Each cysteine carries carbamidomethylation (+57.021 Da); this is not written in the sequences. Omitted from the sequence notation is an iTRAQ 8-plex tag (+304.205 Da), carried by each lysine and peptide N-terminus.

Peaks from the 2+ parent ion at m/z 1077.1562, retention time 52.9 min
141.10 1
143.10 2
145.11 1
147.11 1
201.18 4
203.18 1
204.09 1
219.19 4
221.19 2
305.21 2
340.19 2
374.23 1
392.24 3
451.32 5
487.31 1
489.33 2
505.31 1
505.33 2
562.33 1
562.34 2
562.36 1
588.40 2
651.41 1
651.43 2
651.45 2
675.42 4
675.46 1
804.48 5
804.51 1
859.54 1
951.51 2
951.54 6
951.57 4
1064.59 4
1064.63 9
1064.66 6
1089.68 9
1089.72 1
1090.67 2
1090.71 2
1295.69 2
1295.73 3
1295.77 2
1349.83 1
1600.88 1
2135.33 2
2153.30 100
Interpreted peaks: 2153.30 = precursor, 1064.63 = b7, 1089.68 = y7, 951.54 = b6, 451.32 = y1, 804.48 = b5, 675.42 = b4, 392.24 = b1, 305.21 = tag ion, 562.34 = b3, 651.43 = y3, 505.33 = b2, 487.31 = b2-H2O, 1349.83 = y9
Hits:
  SLGIEFIPLEVSLK - 50%
  SLGLEFIPLEVSLK - 50%
The I/L forms fit the peaks equally well.
Neutral mass: 2152.298 Da

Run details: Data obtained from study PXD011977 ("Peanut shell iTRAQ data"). Sample source (organism): Arachis hypogaea. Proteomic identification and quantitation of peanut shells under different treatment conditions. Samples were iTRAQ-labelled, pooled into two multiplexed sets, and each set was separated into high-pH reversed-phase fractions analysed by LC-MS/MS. Experimental condition: run type: fraction series; material: shell; extract: high-pH reversed-phase peptide fraction; itraq channels: mixed treatment conditions. enzyme=trypsin. The spectra were recorded on TripleTOF 5600.